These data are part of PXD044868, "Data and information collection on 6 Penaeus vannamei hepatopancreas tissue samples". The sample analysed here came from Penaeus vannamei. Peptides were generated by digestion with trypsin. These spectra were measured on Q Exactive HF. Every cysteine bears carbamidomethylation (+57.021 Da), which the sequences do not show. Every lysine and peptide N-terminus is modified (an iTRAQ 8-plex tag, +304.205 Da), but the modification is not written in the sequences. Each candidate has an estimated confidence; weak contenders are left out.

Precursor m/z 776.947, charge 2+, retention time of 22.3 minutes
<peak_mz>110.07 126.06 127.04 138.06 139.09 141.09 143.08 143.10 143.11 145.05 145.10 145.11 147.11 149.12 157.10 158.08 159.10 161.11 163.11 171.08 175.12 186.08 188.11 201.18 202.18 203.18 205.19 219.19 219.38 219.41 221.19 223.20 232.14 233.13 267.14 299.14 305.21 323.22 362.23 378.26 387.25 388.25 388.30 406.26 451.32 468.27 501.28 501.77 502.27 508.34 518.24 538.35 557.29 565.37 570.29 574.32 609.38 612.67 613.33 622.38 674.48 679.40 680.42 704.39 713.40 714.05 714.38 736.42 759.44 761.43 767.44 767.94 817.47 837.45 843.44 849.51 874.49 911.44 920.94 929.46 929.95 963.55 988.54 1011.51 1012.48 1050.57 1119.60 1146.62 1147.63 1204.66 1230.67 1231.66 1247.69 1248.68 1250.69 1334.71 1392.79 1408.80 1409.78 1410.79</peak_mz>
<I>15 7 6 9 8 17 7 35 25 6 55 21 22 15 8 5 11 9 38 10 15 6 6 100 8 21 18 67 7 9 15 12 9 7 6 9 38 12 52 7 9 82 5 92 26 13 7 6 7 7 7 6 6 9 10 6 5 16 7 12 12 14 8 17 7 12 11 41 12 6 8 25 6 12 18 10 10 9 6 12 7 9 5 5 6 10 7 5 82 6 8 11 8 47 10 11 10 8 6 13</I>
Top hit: TPSNLGGGGGK [near certain]
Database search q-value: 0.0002; From protein: Contactin (C7M84_024078, A0A3R7PU86); Position in protein: 469-479; Taxon: Penaeus vannamei; Order not fixed by the main ion series: none
Annotation: 406.26 -> b1, 1147.63 -> y10, 736.42 -> y6, 451.32 -> y1, 767.94 -> p-H2O(2+), 704.39 -> b4, 679.40 -> y5, 622.38 -> y4, 1050.57 -> y9, 874.49 -> b6, 849.51 -> y7, 565.37 -> y3, 963.55 -> y8, 299.14 -> int PSN, 508.34 -> y2, 378.26 -> a1, 574.32 -> y10(2+), 817.47 -> b5, 988.54 -> b8